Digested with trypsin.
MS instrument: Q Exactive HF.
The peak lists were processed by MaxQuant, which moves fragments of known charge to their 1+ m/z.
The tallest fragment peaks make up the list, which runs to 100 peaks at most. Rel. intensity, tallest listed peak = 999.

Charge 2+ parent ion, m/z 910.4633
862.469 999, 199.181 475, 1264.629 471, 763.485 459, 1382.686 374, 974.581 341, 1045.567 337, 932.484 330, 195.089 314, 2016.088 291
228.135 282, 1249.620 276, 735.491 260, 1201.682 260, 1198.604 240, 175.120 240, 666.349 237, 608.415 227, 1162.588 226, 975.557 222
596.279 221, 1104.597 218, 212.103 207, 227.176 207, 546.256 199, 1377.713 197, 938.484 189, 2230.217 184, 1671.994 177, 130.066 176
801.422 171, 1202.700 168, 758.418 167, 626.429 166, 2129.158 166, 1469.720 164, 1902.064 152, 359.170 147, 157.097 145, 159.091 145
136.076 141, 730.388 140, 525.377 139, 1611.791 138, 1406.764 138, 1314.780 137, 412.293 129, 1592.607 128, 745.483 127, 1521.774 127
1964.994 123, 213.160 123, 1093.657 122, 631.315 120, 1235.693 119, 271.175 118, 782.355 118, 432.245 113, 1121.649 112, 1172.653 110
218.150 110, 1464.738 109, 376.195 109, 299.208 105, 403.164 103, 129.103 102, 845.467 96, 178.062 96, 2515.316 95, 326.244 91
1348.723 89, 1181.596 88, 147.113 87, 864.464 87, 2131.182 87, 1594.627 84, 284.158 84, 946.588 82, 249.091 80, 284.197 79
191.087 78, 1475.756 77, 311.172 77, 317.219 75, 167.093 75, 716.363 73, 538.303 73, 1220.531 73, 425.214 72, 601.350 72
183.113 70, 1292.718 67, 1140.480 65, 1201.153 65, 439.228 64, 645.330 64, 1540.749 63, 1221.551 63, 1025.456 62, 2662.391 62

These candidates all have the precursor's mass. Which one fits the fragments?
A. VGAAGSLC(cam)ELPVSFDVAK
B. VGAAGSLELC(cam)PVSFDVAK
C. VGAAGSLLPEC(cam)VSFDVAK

Choice A, VGAAGSLC(cam)ELPVSFDVAK. In terms of matched b and y ions, the counts are 14 for A, 12 for B and 11 for C.

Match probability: 0.99
Assignments: {"129.103": "a(2)", "147.113": "y(1)", "157.097": "b(2)", "218.150": "y(2)", "228.135": "b(3)", "299.208": "y(3)-H2O", "317.219": "y(3)", "403.164": "internal LC(cam)E", "425.214": "b(6)-H2O", "432.245": "y(4)", "538.303": "b(7)-H2O", "546.256": "internal PVSFD", "645.330": "internal PVSFDV", "666.349": "y(6)", "862.469": "y(8)", "975.557": "y(9)", "1104.597": "y(10)", "1264.629": "y(11)", "1377.713": "y(12)", "1464.738": "y(13)", "1521.774": "y(14)"}